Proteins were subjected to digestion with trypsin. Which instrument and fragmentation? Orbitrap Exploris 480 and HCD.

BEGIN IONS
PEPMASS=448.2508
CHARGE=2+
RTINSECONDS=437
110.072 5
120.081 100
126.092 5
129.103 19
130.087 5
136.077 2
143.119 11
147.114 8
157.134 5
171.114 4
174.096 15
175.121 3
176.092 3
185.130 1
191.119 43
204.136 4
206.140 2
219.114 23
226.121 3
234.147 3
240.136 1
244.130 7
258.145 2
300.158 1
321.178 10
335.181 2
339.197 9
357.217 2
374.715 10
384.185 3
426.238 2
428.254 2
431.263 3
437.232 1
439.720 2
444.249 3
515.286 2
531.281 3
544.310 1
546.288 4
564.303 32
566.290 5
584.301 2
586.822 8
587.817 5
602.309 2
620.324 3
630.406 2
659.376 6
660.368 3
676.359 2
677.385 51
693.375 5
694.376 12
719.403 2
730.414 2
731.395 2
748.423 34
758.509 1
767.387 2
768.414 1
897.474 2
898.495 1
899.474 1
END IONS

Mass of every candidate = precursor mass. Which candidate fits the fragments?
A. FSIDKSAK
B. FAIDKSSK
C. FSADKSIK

Selected: B, FAIDKSSK. Tally of matched b and y ions: 3 for A, 9 for B and 3 for C.

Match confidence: 0.99
Ions assigned:
m/z 120.081: Imm-F
m/z 129.103: y1-H2O
m/z 130.087: y1-NH3
m/z 147.114: y1
m/z 157.134: int(AI-CO)
m/z 185.130: int(AI)
m/z 191.119: a2
m/z 219.114: b2
m/z 234.147: y2
m/z 244.130: int(DK)
m/z 300.158: int(AID)
m/z 321.178: y3
m/z 339.197: y6++
m/z 357.217: int(IDK)
m/z 374.715: y7++
m/z 428.254: int(AIDK)
m/z 431.263: y4-H2O
m/z 444.249: int(IDKS)
m/z 546.288: y5-H2O
m/z 564.303: y5
m/z 659.376: y6-H2O
m/z 677.385: y6
m/z 730.414: y7-H2O
m/z 731.395: y7-NH3
m/z 748.423: y7